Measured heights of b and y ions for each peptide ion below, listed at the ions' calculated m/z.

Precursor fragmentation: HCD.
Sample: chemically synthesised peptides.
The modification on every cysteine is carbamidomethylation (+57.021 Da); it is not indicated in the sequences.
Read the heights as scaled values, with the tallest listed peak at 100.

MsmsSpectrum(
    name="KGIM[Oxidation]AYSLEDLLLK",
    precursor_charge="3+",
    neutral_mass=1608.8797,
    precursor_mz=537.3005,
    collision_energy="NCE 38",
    masses=[517.280,260.197,730.435,147.113,601.392,373.281,767.376,486.365,446.243,680.344,223.625,930.551,299.208,843.519,384.191,880.460,1124.529,259.144,187.144,186.124,340.675,1237.613,1093.614],
    heights=[100.0,63.5,63.4,43.6,42.6,34.0,32.6,26.4,25.9,22.5,19.9,19.4,18.9,16.1,9.1,6.9,4.4,3.3,2.4,1.5,1.0,0.9,0.9],
    ion=["b(5)","y(2)","y(6)","y(1)","y(5)","y(3)","b(7)","y(4)","b(4)","b(6)","b(4)++","y(8)","b(3)","y(7)","b(7)++","b(8)","b(10)","b(5)++","y(3)++","b(2)","b(6)++","b(11)","y(9)"]
)

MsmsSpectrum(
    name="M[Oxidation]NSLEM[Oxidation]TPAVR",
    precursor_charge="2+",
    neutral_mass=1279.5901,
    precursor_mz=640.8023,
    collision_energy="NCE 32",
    masses=[819.403,442.277,262.086,690.360,932.487,1019.519,543.325,349.118,175.119,1133.562,345.224,274.187,591.244,462.202,466.747,410.205,839.327,272.166,345.684],
    heights=[100.0,98.2,97.5,64.2,55.9,54.7,48.4,47.9,31.1,12.5,7.6,7.4,5.7,4.9,2.5,2.0,1.1,1.0,0.8],
    ion=["y(7)","y(4)","b(2)","y(6)","y(8)","y(9)","y(5)","b(3)","y(1)","y(10)","y(3)","y(2)","b(5)","b(4)","y(8)++","y(7)++","b(7)","y(5)++","y(6)++"]
)

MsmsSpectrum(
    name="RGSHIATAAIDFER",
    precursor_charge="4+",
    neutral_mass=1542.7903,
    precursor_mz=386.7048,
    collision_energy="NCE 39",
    masses=[175.119,438.221,311.675,451.230,566.257,276.156,362.198,304.162,219.614,226.119,551.305,397.717,622.342,679.341,301.162,547.291,865.464,794.427],
    heights=[100.0,59.7,22.1,20.3,20.3,19.1,11.4,11.2,10.4,6.4,4.8,3.6,2.5,1.7,1.7,1.2,1.1,0.9],
    ion=["y(1)","b(4)","b(6)++","y(3)","y(4)","b(5)++","b(7)++","y(2)","b(4)++","y(3)++","b(5)","b(8)++","b(6)","y(5)","b(3)","b(11)++","b(9)","b(8)"]
)

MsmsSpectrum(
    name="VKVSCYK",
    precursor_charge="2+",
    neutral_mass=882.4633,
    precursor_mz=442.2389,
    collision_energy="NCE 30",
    masses=[656.307,147.113,392.705,557.239,228.171,784.402,737.365,310.176],
    heights=[100.0,70.5,24.2,21.7,18.3,11.3,7.1,7.0],
    ion=["y(5)","y(1)","y(6)++","y(4)","b(2)","y(6)","b(6)","y(2)"]
)

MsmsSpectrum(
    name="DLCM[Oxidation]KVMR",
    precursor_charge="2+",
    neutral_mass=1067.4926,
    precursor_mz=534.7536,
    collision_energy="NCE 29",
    masses=[420.698,477.240,840.389,680.358,175.119,533.323,405.228,306.159,229.118,389.149,763.348,894.388],
    heights=[100.0,86.8,70.7,54.3,53.3,52.9,46.9,38.1,35.8,29.2,6.0,3.6],
    ion=["y(6)++","y(7)++","y(6)","y(5)","y(1)","y(4)","y(3)","y(2)","b(2)","b(3)","b(6)","b(7)"]
)

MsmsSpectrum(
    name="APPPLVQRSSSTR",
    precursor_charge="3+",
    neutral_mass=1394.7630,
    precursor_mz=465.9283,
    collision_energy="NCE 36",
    masses=[614.344,565.817,175.119,169.097,517.291,517.293,460.749,537.263,662.870,450.231,363.199,363.203,266.150,276.167,1130.628,411.215],
    heights=[100.0,57.1,11.4,10.8,6.7,6.7,4.4,4.2,3.0,1.3,0.8,0.8,0.8,0.7,0.6,0.6],
    ion=["y(11)++","y(10)++","y(1)","b(2)","y(9)++","b(10)++","y(8)++","y(5)","y(12)++","y(4)","y(3)","b(4)","b(3)","y(2)","y(10)","y(7)++"]
)

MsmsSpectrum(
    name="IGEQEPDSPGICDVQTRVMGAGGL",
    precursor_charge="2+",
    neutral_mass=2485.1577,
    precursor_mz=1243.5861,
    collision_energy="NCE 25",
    masses=[965.461,557.257,1121.017,856.368,1056.988,769.336,1363.646,1630.804,1149.528,989.520,1123.527,1187.044,428.214,505.244,861.461,300.155],
    heights=[100.0,83.2,63.8,59.0,39.0,34.3,31.4,31.1,30.6,16.3,15.9,14.0,12.5,9.8,8.6,8.5],
    ion=["y(19)++","b(5)","b(21)++","b(8)","b(19)++","b(7)","y(13)","y(16)","b(22)++","y(10)","b(11)","y(23)++","b(4)","y(6)","y(9)","b(3)"]
)

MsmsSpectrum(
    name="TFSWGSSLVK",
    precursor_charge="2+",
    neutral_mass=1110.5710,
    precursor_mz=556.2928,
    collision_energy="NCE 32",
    masses=[863.462,590.351,249.123,776.430,336.155,147.113,246.181,533.329,446.297,359.265,1010.531,388.719,432.235,505.769],
    heights=[100.0,42.8,36.1,28.4,8.7,7.6,5.9,5.3,4.4,3.9,2.5,1.5,0.9,0.8],
    ion=["y(8)","y(6)","b(2)","y(7)","b(3)","y(1)","y(2)","y(5)","y(4)","y(3)","y(9)","y(7)++","y(8)++","y(9)++"]
)